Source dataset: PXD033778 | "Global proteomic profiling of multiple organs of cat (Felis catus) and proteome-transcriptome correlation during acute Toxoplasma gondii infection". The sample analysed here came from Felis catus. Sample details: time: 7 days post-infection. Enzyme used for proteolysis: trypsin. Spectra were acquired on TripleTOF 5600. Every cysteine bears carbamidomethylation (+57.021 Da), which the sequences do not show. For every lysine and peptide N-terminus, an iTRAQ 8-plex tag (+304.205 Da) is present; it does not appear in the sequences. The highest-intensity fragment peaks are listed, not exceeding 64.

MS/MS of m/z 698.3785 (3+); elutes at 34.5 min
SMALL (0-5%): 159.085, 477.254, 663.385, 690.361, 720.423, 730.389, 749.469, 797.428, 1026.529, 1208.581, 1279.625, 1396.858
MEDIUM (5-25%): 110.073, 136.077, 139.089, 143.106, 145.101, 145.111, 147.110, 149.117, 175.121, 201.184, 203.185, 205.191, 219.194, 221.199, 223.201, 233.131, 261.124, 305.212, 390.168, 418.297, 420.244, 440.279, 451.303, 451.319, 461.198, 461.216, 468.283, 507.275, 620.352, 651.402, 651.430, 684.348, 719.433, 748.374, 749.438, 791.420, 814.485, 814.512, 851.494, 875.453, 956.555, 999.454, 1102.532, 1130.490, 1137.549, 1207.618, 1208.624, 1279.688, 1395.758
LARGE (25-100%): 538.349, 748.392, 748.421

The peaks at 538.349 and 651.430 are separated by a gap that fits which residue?
Gap 113.081: leucine or isoleucine (L/I), residue mass 113.084.

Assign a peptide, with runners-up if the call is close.
DSLQPYEAAYLSK
How sure: 0.99

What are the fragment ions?
748.421 [b(4)], 538.349 [y(2)], 390.168 [internal PYE], 136.077 [imm(Y)], 451.319 [y(1)], 651.430 [y(3)], 620.352 [b(3)], 305.212 [intact tag], 1208.624 [b(8)], 420.244 [b(1)], 507.275 [b(2)], 956.555 [y(6)], 461.198 [internal PYEA], 814.485 [y(4)], 730.389 [b(4)-H2O], 1279.625 [b(9)]

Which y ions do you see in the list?
y1, y2, y3, y4 and y6.

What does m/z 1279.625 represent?
m/z 1279.625 represents b(9), namely the first 9 residues (DSLQPYEAA), charge 1+.